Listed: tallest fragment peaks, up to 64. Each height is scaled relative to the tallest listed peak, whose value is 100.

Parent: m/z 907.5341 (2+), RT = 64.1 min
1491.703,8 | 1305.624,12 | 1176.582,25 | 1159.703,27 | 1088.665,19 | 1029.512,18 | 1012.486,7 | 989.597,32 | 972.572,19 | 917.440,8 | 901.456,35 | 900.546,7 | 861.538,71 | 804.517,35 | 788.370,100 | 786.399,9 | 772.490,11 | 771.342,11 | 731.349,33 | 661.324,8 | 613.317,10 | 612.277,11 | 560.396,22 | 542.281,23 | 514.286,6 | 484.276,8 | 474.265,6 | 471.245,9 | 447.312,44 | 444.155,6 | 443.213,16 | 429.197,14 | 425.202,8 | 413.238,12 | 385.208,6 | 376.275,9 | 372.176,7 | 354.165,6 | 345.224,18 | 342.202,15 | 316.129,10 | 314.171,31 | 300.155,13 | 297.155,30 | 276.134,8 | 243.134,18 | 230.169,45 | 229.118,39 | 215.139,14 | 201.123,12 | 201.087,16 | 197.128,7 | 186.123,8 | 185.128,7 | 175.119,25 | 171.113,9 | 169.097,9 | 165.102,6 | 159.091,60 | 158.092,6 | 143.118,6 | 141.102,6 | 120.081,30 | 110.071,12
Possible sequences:
  VEIEAIAVQGPFIK(+229.16)A (confidence 99%)
PTMs: a TMT 6/10/11-plex tag on K14 | Elemental formula: C82[13C]4H141N18[15N]O23 | Error: -0.9 ppm | Explained intensity: 44% | Backbone bonds with an ion: 11 of 14 | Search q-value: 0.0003 | Protein match: 2-iminobutanoate/2-iminopropanoate deaminase (Rida, P52760) | Precursor neutral mass: 1813.054 Da | Order taken from the database: V1-E2, P11-F12, K14-A15
Assignments:
| m/z | ion |
|---|---|
| 447.312 | y_2 +K(+229.16)A |
| 560.396 | y_3 +I |
| 804.517 | y_5 +PF |
| 861.538 | y_6 +G |
| 989.597 | y_7 +Q |
| 1088.665 | y_8 +V |
| 1159.703 | y_9 +A |
| 229.118 | b_2 +VE |
| 342.202 | b_3 +I |
| 471.245 | b_4 +E |
| 542.281 | b_5 +A |
| 972.572 | y_7-NH3 |
| 201.123 | a_2 |
| 514.286 | a_5 |
| 314.171 | int. IEA |
| 354.165 | int. EIE-H2O |
| 372.176 | int. EIE |
| 385.208 | int. EAIA |
| 443.213 | int. EIEA |
| 120.081 | immonium F |
| 230.169 | cleaved tag |

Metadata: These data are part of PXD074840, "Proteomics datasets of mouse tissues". The biological source of the sample is Mus musculus. Recorded for this sample: strain: C57BL/6N; sex: male and female mixed in TMT set. Enzyme: trypsin. Instrument and fragmentation method: Orbitrap Exploris 240, HCD.